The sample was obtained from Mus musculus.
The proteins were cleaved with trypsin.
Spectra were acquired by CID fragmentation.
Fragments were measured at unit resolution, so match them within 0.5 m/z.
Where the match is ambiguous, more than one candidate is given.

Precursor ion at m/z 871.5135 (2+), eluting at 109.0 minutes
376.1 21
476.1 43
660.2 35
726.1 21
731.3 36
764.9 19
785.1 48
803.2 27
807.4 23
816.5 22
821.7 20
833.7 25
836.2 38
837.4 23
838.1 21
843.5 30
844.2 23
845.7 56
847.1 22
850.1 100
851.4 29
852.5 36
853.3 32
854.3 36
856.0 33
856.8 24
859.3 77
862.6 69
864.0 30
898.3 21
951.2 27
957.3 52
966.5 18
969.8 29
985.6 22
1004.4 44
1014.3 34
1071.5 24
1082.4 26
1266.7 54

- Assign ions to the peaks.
  785.1 y8; 898.3 y9 +L; 1082.4 y11 +AL; 1266.7 y13 +AL; 476.1 b2 +(+229.16)-MD; 660.2 b4 +AL; 731.3 b5 +A; 957.3 b7 +LL; 1014.3 b8 +G; 1071.5 b9 +G; 816.5 a6; 862.6 precursor-H2O²⁺

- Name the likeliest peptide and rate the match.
  (+229.16)-MDALALLGGLVNVAR 0.99

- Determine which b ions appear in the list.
  b2, b4, b5, b7, b8 and b9.

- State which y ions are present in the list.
  y8, y9, y11 and y13.

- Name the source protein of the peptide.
  Progestin and adipoQ receptor family member 4 (Paqr4, Q9JJE4), residues 209 to 223.